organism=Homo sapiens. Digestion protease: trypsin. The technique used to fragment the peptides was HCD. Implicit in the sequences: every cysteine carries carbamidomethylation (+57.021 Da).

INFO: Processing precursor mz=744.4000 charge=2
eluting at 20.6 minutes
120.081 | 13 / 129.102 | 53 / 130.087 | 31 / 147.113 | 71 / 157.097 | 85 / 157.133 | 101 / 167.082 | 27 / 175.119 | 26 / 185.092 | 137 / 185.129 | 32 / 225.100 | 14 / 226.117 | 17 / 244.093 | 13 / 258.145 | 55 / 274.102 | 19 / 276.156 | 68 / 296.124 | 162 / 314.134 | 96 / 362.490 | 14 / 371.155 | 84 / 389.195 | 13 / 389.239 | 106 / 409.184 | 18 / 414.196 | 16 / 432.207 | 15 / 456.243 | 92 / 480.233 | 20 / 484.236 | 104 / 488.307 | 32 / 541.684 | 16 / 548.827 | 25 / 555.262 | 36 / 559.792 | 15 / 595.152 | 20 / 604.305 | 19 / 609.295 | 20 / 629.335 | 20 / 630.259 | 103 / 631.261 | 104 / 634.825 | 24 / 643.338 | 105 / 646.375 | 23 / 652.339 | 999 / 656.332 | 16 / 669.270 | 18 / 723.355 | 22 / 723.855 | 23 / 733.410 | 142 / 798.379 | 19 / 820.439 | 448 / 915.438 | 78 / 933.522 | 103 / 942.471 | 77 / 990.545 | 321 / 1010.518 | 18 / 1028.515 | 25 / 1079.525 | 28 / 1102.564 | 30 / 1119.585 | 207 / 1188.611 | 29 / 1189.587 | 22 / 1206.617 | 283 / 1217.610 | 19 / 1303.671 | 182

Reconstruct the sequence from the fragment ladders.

Precursor (2+) at m/z 744.4000: neutral mass 1486.785 Da.

y series | from C-terminus | start H2O + H+ (19.018):
y1 147.113: +128.095 = K
y2 276.156: +129.043 = E
y3 389.239: +113.083 = L/I
y4 488.307: +99.068 = V
y6 646.375: +158.068 = maybe A + S, or G + T; order not shown
y7 733.410: +87.035 = S
y8 820.439: +87.029 = S
y9 933.522: +113.083 = L/I
y10 990.545: +57.023 = G
y11 1119.585: +129.040 = a gap consistent with E
y12 1206.617: +87.032 = S
y13 1303.671: +97.054 = P
End of the y ladder to MH+: 184.12 = maybe A + L/I; order not shown

Reading, N- to C-terminus: [gap 184.12]PS[gap 129.040]GLSS[gap 158.068]VLEK (unresolved stretches are given as masses). Each L may be isoleucine.

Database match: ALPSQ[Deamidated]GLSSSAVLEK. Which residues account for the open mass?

184.12 = AL (calculated 184.121)
129.040 = Q[Deamidated] (calculated 129.043)
158.068 = SA (calculated 158.069)
Calculated mass 1486.788 Da; observed 1486.785 Da.

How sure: firm, 99%
Peak labels:
mz,ion
147.113,y1
276.156,y2
389.239,y3
488.307,y4
646.375,y6
733.410,y7
820.439,y8
933.522,y9
990.545,y10
1119.585,y11
1206.617,y12
1303.671,y13
652.339,y13(2+)
185.129,b2
129.102,y1-H2O
130.087,y1-NH3
258.145,y2-H2O
1102.564,y11-NH3
1188.611,y12-H2O
1189.587,y12-NH3
643.338,y13-H2O(2+)
157.133,a2
157.097,int. PS-CO
167.082,int. PS-H2O
185.092,int. PS
274.102,int. SQ[Deamidated]G
296.124,int. PSQ[Deamidated]-H2O
314.134,int. PSQ[Deamidated]
371.155,int. PSQ[Deamidated]G
484.236,int. PSQ[Deamidated]GL